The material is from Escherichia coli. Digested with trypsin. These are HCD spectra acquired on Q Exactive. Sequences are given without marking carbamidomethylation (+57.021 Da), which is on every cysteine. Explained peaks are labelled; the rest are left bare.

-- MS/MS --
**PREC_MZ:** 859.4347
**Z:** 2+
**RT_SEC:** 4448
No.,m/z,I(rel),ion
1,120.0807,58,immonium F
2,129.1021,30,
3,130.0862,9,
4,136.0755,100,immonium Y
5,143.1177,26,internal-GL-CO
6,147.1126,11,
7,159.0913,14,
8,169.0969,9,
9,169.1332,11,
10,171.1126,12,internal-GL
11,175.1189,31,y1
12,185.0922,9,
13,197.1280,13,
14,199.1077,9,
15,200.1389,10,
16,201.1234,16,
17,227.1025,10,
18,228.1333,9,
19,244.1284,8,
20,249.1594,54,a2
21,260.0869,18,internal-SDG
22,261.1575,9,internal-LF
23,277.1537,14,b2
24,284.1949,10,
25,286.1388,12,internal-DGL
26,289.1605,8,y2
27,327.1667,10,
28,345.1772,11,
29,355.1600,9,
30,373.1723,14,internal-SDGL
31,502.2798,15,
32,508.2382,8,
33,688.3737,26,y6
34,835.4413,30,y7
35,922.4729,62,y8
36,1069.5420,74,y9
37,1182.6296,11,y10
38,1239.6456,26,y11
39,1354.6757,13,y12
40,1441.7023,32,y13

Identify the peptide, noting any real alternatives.
LYSDGLFSFSVNVNR
Confidence: very high